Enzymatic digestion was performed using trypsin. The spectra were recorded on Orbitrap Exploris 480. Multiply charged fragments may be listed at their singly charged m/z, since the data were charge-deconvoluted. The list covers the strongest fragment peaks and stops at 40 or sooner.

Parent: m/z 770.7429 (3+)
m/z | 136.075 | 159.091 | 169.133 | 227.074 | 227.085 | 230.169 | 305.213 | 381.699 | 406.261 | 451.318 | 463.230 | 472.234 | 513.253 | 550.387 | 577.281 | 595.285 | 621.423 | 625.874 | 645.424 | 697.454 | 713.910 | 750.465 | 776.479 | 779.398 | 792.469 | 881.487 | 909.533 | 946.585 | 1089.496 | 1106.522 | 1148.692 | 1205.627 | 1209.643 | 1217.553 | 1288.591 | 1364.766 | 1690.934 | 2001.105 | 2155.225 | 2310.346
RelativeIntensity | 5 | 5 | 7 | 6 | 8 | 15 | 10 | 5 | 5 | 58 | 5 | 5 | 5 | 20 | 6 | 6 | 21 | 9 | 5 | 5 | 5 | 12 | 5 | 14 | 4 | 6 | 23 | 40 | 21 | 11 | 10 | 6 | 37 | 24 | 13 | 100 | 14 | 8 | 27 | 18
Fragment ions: 451.318 y1, 550.387 y2, 697.454 y3, 909.533 y5, 779.398 b4, 1089.496 b6, 1217.553 b7, 1288.591 b8, 136.075 imm Y, 305.213 cleaved tag
Suggested sequence: [TMTpro]-YSHSYM[Oxidation]QALPDFVK[TMTpro]
Probability: 99%
Modified residues: a TMTpro tag on the N-terminus, oxidation on M6 and a TMTpro tag on K14 | Formula: C94[13C]14H162N20[15N]4O29S | Matched intensity: 32%